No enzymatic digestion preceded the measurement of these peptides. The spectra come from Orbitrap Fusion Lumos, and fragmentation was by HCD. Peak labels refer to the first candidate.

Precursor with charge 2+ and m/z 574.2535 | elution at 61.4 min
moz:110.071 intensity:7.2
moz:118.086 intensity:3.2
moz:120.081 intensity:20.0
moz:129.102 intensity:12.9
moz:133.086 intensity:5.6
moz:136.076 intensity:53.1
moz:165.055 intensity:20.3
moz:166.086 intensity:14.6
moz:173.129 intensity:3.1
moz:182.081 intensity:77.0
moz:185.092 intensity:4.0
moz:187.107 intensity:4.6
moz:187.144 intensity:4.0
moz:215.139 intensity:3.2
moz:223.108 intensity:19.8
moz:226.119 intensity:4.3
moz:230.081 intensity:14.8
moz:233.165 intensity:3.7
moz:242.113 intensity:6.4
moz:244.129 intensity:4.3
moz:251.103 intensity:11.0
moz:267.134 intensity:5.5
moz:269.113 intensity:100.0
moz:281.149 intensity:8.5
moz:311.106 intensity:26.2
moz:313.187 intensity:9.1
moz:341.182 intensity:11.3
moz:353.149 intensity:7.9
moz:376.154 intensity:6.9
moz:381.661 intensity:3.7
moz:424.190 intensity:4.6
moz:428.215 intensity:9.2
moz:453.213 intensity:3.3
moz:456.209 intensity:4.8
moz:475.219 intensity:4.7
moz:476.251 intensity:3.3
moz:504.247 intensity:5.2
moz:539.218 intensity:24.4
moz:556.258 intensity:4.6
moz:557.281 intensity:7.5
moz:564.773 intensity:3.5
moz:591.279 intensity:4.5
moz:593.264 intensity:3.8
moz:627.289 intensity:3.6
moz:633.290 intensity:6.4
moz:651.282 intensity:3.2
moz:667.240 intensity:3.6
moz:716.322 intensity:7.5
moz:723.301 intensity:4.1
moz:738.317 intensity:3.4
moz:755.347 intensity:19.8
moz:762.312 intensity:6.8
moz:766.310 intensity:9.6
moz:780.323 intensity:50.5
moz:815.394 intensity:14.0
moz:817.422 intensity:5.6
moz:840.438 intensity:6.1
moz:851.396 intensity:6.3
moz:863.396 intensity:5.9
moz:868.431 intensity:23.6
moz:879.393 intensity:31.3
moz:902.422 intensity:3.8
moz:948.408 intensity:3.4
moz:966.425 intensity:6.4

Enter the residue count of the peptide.
10 amino acid residues.

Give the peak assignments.
y1 = 182.08, y2 = 269.11, b2 = 311.11, b3 = 424.19, b4 = 539.22, b6 = 723.30, b7 = 780.32, b8 = 879.39, b9 = 966.43, y2-H2O = 251.10, y6-H2O = 591.28, b4-CH4SO = 475.22, b7-CH4SO = 716.32, b7-H2O = 762.31, b8-CH4SO = 815.39, b9-CH4SO = 902.42, b9-H2O = 948.41, a8 = 851.40, internal PS = 185.09, internal VS = 187.11, internal SGV-H2O = 226.12, internal PSG = 242.11, internal SGV = 244.13, internal PSGV = 341.18, internal M[Oxidation]ID = 376.15, internal PSGVS = 428.22, immonium Y = 136.08

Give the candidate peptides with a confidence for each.
YM[Oxidation]IDPSGVSY (0.99)

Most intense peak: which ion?
m/z 269.113: y2, the last 2 residues (SY), charge 1+.

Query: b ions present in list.
b2, b3, b4, b6, b7, b8 and b9.

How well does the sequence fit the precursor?
The theoretical m/z is 574.2524, which gives an error of +1.8 ppm.

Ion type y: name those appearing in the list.
y1 and y2.